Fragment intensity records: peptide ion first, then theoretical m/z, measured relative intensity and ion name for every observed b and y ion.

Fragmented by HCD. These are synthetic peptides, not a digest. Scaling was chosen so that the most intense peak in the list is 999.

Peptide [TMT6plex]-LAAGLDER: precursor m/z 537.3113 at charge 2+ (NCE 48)
770.461	60 (b6)
731.368	40 (y7)
660.331	20 (y6)
655.434	30 (b5)
589.294	10 (y5)
542.350	280 (b4)
485.328	170 (b3)
419.188	10 (y3)
414.291	240 (b2)
343.254	290 (b1)
304.162	999 (y2)
175.119	639 (y1)

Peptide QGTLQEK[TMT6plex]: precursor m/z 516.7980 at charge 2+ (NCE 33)
847.509	100 (y5)
746.461	220 (y4)
633.377	699 (y3)
505.318	999 (y2)
400.219	80 (b4)
376.276	529 (y1)
373.734	50 (y4^2)
287.135	180 (b3)
186.087	120 (b2)

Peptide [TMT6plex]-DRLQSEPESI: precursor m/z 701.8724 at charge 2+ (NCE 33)
1184.611	83 (b8)
1058.548	83 (y9)
958.516	333 (b6)
636.325	583 (b9^2)
592.809	999 (b8^2)
528.288	250 (b7^2)
479.761	833 (b6^2)
445.229	500 (y4)
345.197	166 (b1)
219.134	250 (y2)

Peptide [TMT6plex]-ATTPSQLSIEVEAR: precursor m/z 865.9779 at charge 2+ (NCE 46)
1329.701	10 (y12)
1257.689	10 (b10)
1228.653	100 (y11)
1131.600	50 (y10)
1044.568	30 (y9)
1015.562	80 (b8)
928.530	80 (b7)
916.510	50 (y8)
815.446	390 (b6)
803.426	110 (y7)
716.394	80 (y6)
687.387	210 (b5)
603.310	90 (y5)
600.355	20 (b4)
503.303	839 (b3)
474.267	280 (y4)
402.255	679 (b2)
375.199	80 (y3)
301.207	989 (b1)
246.156	999 (y2)
175.119	989 (y1)

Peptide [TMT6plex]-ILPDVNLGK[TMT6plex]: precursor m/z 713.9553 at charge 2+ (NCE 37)
1084.656	280 (y8)
1051.635	10 (b8)
994.613	50 (b7)
971.572	679 (y7)
881.529	90 (b6)
874.520	80 (y6)
767.486	50 (b5)
759.493	260 (y5)
668.418	250 (b4)
660.424	170 (y4)
553.391	40 (b3)
546.381	160 (y3)
542.832	40 (y8^2)
486.290	20 (y7^2)
456.338	589 (b2)
433.297	280 (y2)
376.276	200 (y1)
343.254	999 (b1)